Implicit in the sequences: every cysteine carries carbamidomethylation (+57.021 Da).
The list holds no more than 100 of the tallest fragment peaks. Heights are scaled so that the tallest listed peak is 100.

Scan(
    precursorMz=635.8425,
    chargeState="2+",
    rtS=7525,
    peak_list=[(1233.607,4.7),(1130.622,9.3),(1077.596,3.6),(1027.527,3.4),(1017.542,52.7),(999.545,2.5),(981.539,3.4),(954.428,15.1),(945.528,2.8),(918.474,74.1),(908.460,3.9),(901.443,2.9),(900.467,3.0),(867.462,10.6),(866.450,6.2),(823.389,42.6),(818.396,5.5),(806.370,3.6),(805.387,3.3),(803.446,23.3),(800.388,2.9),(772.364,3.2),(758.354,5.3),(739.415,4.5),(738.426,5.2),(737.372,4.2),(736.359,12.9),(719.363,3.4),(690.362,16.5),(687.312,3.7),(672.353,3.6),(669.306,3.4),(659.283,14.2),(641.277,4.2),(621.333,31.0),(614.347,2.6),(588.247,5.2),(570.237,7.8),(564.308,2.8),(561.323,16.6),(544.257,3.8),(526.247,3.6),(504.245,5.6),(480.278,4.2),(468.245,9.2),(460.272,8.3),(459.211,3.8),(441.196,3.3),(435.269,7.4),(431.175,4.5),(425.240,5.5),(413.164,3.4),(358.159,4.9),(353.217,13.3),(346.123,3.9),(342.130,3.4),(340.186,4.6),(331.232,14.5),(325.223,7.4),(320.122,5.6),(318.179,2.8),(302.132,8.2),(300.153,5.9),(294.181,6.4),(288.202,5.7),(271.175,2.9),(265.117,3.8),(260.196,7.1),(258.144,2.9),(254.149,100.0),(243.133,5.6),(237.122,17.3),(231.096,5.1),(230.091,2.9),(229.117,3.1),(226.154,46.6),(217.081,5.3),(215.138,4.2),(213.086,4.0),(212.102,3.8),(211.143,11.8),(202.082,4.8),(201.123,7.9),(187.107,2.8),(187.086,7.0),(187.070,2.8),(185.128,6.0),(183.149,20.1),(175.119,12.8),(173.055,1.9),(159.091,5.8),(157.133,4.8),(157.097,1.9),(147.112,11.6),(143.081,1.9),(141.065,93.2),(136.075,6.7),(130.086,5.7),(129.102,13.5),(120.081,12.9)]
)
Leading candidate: (carb)-PLVDIETEALK
Assignment confidence: 99%
Lower-ranked matches: n/a
Modifications: carbamylation on the N-terminus | Chemical formula: C56H95N13O20 | Precursor mass error: -8.8 ppm | Explained intensity: 57% | Bonds covered: 10 of 10 | Protein: Lipoamide acyltransferase component of branched-chain alpha-keto acid dehydrogenase complex, mitochondrial (DBT, P11182) | Taxon: Homo sapiens | Measured neutral mass: 1269.670 Da
Peaks accounted for: 129.10 (y1-H2O); 130.09 (y1-NH3); 141.07 (b1); 147.11 (y1); 157.13 (int AL-CO); 185.13 (int AL); 201.12 (int DI-CO); 213.09 (int ET-H2O); 215.14 (int IE-CO); 226.15 (a2); 229.12 (int DI); 231.10 (int ET); 243.13 (int IE); 254.15 (b2); 260.20 (y2); 302.13 (int TEA); 325.22 (a3); 331.23 (y3); 353.22 (b3); 358.16 (int DIE); 431.18 (int ETEA); 460.27 (y4); 468.25 (b4); 561.32 (y5); 672.35 (y6-H2O); 690.36 (y6); 803.45 (y7); 900.47 (y8-H2O); 901.44 (y8-NH3); 918.47 (y8); 1017.54 (y9); 1130.62 (y10)

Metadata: The sample comes from Homo sapiens. Cleavage enzyme: trypsin. MS/MS fragmentation: HCD.